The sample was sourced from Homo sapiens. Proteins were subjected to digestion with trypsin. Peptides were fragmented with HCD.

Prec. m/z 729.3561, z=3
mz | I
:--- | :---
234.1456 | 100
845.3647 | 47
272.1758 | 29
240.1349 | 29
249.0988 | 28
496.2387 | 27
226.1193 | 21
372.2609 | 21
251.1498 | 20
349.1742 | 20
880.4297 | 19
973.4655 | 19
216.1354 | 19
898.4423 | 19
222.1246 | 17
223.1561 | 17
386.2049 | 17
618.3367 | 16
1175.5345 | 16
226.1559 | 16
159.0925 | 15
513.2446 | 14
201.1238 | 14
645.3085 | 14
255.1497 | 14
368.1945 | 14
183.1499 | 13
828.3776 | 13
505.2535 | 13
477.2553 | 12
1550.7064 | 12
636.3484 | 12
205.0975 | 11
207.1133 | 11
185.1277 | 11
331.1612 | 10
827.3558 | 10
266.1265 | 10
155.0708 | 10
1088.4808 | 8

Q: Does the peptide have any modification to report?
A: The answer is no.

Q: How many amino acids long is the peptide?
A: 18 amino acid residues.

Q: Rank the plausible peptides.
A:
  EKQHLFDLSDKDSFFDSK | high

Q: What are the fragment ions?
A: 201.1238: LS internal; 216.1354: y(2)-18; 223.1561: HL-28 internal; 234.1456: y(2); 240.1349: b(2)-18; 251.1498: HL internal; 266.1265: QH internal; 331.1612: y(3)-18; 349.1742: y(3); 368.1945: b(3)-18; 386.2049: b(3); 496.2387: y(4); 505.2535: b(4)-18; 513.2446: HLFD internal; 618.3367: b(5)-18; 636.3484: b(5); 827.3558: y(7)-18; 845.3647: y(7); 880.4297: b(7)-18; 898.4423: b(7); 973.4655: y(8); 1088.4808: y(9); 1175.5345: y(10); 1550.7064: y(13)

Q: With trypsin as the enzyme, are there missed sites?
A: The enzyme failed to cut after K2 and K11, giving a count of 2.

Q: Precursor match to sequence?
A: By calculation the m/z is 729.3515, which means an error of +6.3 ppm.

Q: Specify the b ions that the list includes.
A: b3, b5 and b7.